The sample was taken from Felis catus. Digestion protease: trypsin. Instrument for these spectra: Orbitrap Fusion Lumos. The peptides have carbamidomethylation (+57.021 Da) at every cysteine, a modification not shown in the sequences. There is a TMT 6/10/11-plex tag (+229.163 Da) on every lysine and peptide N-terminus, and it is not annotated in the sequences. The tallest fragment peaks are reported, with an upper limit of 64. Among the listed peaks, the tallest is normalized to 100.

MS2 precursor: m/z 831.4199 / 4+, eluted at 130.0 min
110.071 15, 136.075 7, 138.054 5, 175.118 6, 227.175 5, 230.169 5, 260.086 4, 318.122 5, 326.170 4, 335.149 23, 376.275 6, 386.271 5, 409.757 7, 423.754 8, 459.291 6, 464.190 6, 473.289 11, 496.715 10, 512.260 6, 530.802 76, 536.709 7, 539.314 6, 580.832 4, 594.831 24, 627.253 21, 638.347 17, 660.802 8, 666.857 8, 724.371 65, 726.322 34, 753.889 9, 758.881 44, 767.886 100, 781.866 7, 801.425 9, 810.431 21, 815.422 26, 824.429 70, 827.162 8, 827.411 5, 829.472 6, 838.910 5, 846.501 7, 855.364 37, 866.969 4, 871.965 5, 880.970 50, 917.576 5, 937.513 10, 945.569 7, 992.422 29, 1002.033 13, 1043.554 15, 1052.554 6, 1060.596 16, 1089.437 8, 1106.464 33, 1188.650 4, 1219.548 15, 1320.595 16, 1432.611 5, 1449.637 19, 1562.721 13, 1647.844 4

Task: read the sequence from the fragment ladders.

The 4+ precursor ion, m/z 831.4199, has neutral mass 3321.650 Da.

y ladder (C-terminus first), start = water + proton (19.018):
y1 175.118: +156.100 = R
y2 335.149: +160.031 = C(+57.02)
y3 464.190: +129.041 = E
y4 627.253: +163.063 = Y
y5 726.322: +99.069 = V
y6 855.364: +129.042 = E
y7 992.422: +137.058 = H
y8 1106.464: +114.042 = N
y9 1219.548: +113.084 = L/I
y10 1320.595: +101.047 = T
y11 1449.637: +129.042 = E
y12 1562.721: +113.084 = L/I
Interval from the last y ion to the full peptide (MH+): 1759.94 = an open gap

The b ions, taken from the N-terminus, build up from a proton (1.007):
b1 386.271: +385.264 = R with the terminal +229.16
b(n) 846.501: +460.230 = an open gap
b(n) 945.569: +99.068 = V
b(n) 1060.596: +115.027 = D
b(n) 1188.650: +128.054 = Q
b(n) 1647.844: +459.194 = an open gap

Joining the ladders at b 1647.844 and y 1562.721: 113.10 = L/I

Reading, N- to C-terminus: R(460.230 Da)VDQ(459.194 Da)LLETLNHEVYECR (unresolved stretches are given as masses). L is written for L/I.

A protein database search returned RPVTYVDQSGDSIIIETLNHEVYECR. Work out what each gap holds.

460.230: PVTY, 460.232 by calculation
459.194: SGDSI, 459.197 by calculation
Calculated mass 3321.650 Da; observed 3321.650 Da.

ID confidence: confident
Peak annotations: 175.12 is y1+, 335.15 is y2+, 464.19 is y3+, 627.25 is y4+, 726.32 is y5+, 855.36 is y6+, 992.42 is y7+, 496.72 is y7++, 1106.46 is y8+, 1219.55 is y9+, 1320.60 is y10+, 660.80 is y10++, 1449.64 is y11+, 1562.72 is y12+, 781.87 is y12++, 386.27 is b1+, 846.50 is b5+, 423.75 is b5++, 945.57 is b6+, 473.29 is b6++, 1060.60 is b7+, 530.80 is b7++, 1188.65 is b8+, 594.83 is b8++, 638.35 is b9++, 666.86 is b10++, 724.37 is b11++, 767.89 is b12++, 1647.84 is b13+, 824.43 is b13++, 880.97 is b14++, 937.51 is b15++, 1002.03 is b16++, 1052.55 is b17++, 318.12 is y2-NH3+, 1089.44 is y8-NH3+, 1432.61 is y11-NH3+, 829.47 is b5-NH3+, 758.88 is b12-H2O++, 815.42 is b13-H2O++, 871.97 is b14-H2O++, 917.58 is a6+, 827.16 is precursor-NH3++++, 227.18 is int. II, 260.09 is int. SGD, 110.07 is imm H, 136.08 is imm Y, 230.17 is intact tag, 827.41 is precursor-NH3++++ isotope